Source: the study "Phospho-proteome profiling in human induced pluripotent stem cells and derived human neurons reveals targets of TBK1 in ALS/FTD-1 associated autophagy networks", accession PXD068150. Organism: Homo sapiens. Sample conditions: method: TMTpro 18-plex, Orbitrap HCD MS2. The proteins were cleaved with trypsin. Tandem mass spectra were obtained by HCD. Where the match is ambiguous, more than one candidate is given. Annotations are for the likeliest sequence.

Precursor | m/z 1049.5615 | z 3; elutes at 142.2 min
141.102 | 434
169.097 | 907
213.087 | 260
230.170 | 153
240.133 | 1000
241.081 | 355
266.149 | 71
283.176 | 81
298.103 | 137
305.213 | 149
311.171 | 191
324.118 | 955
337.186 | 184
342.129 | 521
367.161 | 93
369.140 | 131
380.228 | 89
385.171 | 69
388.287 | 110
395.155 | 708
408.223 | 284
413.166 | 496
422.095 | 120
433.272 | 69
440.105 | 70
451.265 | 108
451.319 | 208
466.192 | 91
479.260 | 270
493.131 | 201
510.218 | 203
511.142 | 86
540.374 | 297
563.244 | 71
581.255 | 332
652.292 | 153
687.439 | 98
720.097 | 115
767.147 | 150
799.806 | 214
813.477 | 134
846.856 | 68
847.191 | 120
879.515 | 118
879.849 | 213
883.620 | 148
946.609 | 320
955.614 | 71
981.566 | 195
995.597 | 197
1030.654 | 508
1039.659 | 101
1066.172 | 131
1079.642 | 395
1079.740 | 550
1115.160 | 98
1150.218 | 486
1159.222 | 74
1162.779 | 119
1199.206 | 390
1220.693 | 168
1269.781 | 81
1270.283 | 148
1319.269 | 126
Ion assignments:
451.319 y1 +K[+304.2071]
883.620 y2 +K[+304.2071]
1079.740 y4 +PV
540.374 y4(2+)
995.597 y9(2+)
1079.642 y11(2+) +PA
1115.160 y12(2+) +A
1199.206 y14(2+) +PA
440.105 b3 +[+42.0106]-S[+79.9663]ET
511.142 b4 +A
1162.779 y5-H3PO4
946.609 y9-H3PO4(2+)
1030.654 y11-H3PO4(2+)
1066.172 y12-H3PO4(2+)
1150.218 y14-H3PO4(2+)
1269.781 y17-H3PO4(2+)
241.081 b2-H3PO4
342.129 b3-H3PO4
422.095 b3-H2O
413.166 b4-H3PO4
493.131 b4-H2O
510.218 b5-H3PO4
581.255 b6-H3PO4
652.292 b7-H3PO4
141.102 internal AP-CO
169.097 internal AP
240.133 internal APA
266.149 internal PAP
311.171 internal APAA
337.186 internal PAAP
408.223 internal PAAPA
479.260 internal PAAPAA
305.213 tag ion
1270.283 y17-H3PO4(2+) iso1
Peptide matches:
#1 [+42.0106]-S[+79.9663]ETAPAAPAAPAPAEK[+304.2071]T[+79.9663]PVK[+304.2071]K[+304.2071] [0.95]
Formula: C116[13C]21H229N27[15N]6O45P2 | Theoretical neutral mass: 3145.6647 Da | Precursor mass error: -0.7 ppm | From protein: Histone H1.4 (H1-4, P10412) | Location: 2-22